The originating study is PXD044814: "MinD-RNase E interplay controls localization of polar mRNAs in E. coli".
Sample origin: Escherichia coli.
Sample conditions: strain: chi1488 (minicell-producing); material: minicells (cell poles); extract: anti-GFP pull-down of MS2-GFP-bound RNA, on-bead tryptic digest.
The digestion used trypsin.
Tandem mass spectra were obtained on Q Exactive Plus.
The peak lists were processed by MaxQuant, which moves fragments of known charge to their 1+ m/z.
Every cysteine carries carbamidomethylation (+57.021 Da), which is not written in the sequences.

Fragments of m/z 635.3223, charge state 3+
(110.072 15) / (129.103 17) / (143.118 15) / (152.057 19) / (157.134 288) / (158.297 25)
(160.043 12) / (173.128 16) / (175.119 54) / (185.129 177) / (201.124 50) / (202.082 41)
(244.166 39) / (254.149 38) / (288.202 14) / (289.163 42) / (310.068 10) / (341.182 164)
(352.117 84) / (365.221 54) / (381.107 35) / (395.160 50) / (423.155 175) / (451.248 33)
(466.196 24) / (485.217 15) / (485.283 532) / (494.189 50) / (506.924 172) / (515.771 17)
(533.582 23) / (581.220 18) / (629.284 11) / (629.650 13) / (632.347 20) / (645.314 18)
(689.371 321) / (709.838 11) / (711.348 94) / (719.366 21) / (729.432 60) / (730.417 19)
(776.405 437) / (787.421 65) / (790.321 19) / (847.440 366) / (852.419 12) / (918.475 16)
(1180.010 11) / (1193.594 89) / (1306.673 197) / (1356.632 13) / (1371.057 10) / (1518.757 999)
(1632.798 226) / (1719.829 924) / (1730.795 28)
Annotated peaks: 175.119 y1 +R, 729.432 y6, 365.221 y6^2+, 451.248 y8^2+ +GD, 515.771 y9^2+ +E, 1193.594 y10 +Y, 1306.673 y11 +L, 711.348 y12^2+ +D, 1518.757 y13 +P, 1632.798 y14 +N, 1719.829 y15 +S, 185.129 b2 +AL, 254.149 b3-H2O, 157.134 a2, 244.166 a3, 629.650 p-NH3^3+, 173.128 int LS-CO, 201.124 int LS, 202.082 int SN
Possible sequences: {"ALSNPDLYEGDGELRVR": "99%"}
Modifications: none | Monoisotopic mass: 1902.9436 Da | Precursor error: +0.8 ppm | Matched intensity: 54% | Cleavages seen: 10 of 16 | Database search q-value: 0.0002 | Species: Escherichia coli | Observed mass: 1902.945 Da